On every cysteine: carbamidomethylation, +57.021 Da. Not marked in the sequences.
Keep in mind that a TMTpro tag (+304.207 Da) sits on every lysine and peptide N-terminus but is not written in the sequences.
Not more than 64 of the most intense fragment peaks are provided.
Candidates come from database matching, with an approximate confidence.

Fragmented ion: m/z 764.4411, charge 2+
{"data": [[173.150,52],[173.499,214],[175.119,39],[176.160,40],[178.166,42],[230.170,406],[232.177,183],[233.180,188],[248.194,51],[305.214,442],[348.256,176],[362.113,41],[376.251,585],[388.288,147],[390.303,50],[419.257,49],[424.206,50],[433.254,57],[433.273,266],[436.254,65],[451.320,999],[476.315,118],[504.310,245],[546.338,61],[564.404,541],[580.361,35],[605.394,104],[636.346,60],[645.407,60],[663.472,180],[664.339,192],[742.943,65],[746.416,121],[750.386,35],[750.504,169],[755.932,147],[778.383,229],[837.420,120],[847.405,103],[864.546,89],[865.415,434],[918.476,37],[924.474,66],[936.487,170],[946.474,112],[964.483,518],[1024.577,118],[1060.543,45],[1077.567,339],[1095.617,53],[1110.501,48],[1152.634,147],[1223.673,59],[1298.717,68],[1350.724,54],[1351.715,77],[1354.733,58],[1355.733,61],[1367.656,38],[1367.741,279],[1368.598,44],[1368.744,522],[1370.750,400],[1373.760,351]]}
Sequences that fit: {"AGACNSVIK": 0.99}
Chemical formula: C53[13C]14H116N14[15N]4O19S
Error: -3.9 ppm
Explained intensity: 61%
Bond coverage: 8 of 8
Organism: Rattus norvegicus
Measured neutral mass: 1526.868 Da
Order not fixed by the main ion series: none
Annotated peaks:
305.214	intact tag
348.256	a1
362.113	int(CNS)
376.251	b1
433.273	b2
451.320	y1
476.315	a3
504.310	b3
564.404	y2
636.346	a4
663.472	y3
664.339	b4
750.386	a5
750.504	y4
755.932	p-NH3^2
778.383	b5
837.420	a6
847.405	b6-H2O
864.546	y5
865.415	b6
936.487	a7
946.474	b7-H2O
964.483	b7
1024.577	y6
1060.543	b8-NH3
1077.567	b8
1095.617	y7
1152.634	y8

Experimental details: Sampled organism(s): Rattus norvegicus. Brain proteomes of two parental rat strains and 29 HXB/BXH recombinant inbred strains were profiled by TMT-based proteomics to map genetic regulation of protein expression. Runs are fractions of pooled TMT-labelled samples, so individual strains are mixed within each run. The sample: material: whole brain. The proteins underwent trypsin digestion. For these measurements the instrument was Orbitrap Fusion and fragmentation was done by HCD.